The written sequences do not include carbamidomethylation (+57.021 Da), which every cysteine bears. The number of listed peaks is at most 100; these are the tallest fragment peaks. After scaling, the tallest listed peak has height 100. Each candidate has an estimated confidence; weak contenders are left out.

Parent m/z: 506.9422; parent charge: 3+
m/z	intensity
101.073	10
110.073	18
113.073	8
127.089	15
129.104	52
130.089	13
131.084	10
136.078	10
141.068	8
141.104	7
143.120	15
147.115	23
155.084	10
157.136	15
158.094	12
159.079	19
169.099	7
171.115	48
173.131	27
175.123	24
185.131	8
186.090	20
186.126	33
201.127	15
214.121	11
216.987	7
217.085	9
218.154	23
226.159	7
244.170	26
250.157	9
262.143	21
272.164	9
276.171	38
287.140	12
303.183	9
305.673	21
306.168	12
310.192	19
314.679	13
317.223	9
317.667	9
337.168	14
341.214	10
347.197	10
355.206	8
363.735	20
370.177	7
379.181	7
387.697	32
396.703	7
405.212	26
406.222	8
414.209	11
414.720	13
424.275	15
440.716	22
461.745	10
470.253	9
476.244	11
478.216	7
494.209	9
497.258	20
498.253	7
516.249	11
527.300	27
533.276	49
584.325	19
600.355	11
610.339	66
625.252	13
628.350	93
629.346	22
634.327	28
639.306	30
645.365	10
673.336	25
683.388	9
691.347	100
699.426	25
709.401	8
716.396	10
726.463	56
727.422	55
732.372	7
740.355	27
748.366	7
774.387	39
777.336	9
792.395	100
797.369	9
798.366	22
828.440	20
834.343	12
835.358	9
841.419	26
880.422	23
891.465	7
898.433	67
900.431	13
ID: QREITVTGTQETR
Posterior probability: 0.99
Mods: none
Elemental formula: C61H107N21O24
Precursor mass error: +16.4 ppm
Cleavages seen: 9 of 12
From protein: DNA-directed RNA polymerase subunit beta' (rpoC, P77839)
Peak assignments: 101.073 a1 | 131.084 int. TG-CO | 141.068 int. TG-H2O | 158.094 y1-NH3 | 159.079 int. TG | 173.131 int. TV-CO | 175.123 y1 | 201.127 int. TV | 276.171 y2 | 287.140 int. GTQ | 305.673 b5-H2O^2+ | 306.168 b5-NH3^2+ | 314.679 b5^2+ | 317.667 y5^2+ | 337.168 y6-H2O^2+ | 355.206 b6-H2O^2+ | 387.697 y7-H2O^2+ | 396.703 y7^2+ | 405.212 y3 | 406.222 b7-NH3^2+ | 516.249 y4-NH3 | 527.300 b4 | 533.276 y4 | 600.355 a5 | 610.339 b5-H2O | 628.350 b5 | 634.327 y5 | 673.336 y6-H2O | 691.347 y6 | 699.426 a6 | 709.401 b6-H2O | 727.422 b6 | 774.387 y7-H2O | 792.395 y7 | 891.465 y8
Probable second peptide in the scan: IGTTYEEAK, 2+, precursor 506.26. Ions: 147.115 y1 | 171.115 b2 | 218.154 y2 | 272.164 b3 | 347.197 y3 | 476.244 y4 | 639.306 y5 | 740.355 y6 | 898.433 y8

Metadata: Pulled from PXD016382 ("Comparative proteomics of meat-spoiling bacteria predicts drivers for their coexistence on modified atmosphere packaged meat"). Conditions of this sample: material: bacterial cells; medium: meat simulation medium; time: exponential growth phase. The sample was digested using trypsin. MS/MS on Q Exactive HF-X, fragmentation by HCD.